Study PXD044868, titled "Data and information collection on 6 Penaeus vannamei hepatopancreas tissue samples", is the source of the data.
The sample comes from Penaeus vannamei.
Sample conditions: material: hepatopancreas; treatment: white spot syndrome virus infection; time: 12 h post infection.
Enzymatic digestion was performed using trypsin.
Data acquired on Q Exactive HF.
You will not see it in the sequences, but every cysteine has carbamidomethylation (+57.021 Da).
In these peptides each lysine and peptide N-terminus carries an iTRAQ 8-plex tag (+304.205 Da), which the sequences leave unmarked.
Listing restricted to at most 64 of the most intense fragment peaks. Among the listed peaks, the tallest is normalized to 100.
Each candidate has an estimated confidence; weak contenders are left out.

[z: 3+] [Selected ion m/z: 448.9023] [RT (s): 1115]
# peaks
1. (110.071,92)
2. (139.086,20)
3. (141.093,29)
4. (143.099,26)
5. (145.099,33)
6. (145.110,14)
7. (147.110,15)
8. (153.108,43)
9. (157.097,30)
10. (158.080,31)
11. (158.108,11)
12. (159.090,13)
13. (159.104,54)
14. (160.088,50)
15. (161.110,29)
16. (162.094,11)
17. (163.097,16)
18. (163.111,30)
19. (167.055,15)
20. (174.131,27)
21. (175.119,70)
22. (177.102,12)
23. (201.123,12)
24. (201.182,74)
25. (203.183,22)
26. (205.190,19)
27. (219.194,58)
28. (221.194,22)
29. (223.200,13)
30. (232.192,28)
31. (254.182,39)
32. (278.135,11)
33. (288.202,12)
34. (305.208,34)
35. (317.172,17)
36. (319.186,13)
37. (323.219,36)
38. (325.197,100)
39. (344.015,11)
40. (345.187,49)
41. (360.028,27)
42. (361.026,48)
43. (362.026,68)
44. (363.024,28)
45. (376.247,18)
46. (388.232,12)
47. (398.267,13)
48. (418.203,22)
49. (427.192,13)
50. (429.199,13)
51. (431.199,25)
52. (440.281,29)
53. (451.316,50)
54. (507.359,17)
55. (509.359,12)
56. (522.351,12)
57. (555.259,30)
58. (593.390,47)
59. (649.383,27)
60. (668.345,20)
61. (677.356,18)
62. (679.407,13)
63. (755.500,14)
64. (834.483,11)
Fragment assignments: H immonium 110.071, y1 175.119, y4²⁺ 278.135, y3 418.203, y4 555.259, y5 668.345, b4 677.356
Best candidate: SGPMLHQDR
Probability: 90%
PTMs: only the fixed ones; Theoretical neutral mass: 1343.6923 Da; Mass error: -5.3 ppm; Matched intensity: 14%; Backbone bonds with an ion: 4 of 8; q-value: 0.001; Order not fixed by the main ion series: S1-M4, Q7-D8